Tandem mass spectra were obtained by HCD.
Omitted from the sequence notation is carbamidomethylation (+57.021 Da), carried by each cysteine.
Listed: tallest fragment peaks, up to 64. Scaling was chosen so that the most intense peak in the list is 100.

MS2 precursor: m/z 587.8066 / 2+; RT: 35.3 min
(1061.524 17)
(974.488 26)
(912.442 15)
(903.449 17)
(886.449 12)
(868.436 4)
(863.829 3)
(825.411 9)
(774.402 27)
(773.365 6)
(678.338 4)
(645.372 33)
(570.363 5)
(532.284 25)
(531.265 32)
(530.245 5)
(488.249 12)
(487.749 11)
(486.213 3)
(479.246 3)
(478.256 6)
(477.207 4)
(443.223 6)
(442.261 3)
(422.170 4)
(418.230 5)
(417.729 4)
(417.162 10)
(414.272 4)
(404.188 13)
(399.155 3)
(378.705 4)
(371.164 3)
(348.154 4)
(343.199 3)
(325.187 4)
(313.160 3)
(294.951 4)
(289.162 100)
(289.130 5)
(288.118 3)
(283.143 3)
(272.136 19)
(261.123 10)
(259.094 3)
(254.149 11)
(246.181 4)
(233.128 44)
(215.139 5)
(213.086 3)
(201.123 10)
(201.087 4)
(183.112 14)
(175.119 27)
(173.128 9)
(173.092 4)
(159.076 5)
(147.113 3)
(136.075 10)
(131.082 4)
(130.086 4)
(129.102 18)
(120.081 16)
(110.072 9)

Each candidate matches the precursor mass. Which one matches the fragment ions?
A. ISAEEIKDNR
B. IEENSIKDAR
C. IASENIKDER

A = ISAEEIKDNR. b and y ions matched to peaks: 14 for A, 4 for B and 5 for C.

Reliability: 99%
Marked peaks:
m/z 175.119: y1 +R
m/z 289.162: y2 +N
m/z 404.188: y3 +D
m/z 532.284: y4 +K
m/z 645.372: y5 +I
m/z 774.402: y6 +E
m/z 903.449: y7 +E
m/z 974.488: y8 +A
m/z 487.749: y8++
m/z 1061.524: y9 +S
m/z 531.265: y9++
m/z 201.123: b2 +IS
m/z 530.245: b5 +AEE
m/z 886.449: b8 +IKD
m/z 272.136: y2-NH3
m/z 378.705: y6-H2O++
m/z 443.223: y7-H2O++
m/z 183.112: b2-H2O
m/z 254.149: b3-H2O
m/z 868.436: b8-H2O
m/z 173.128: a2
m/z 131.082: internal-SA-CO
m/z 159.076: internal-SA
m/z 173.092: internal-AE-CO
m/z 201.087: internal-AE
m/z 259.094: internal-EE
m/z 288.118: internal-SAE
m/z 417.162: internal-SAEE
m/z 488.249: y8++ isotope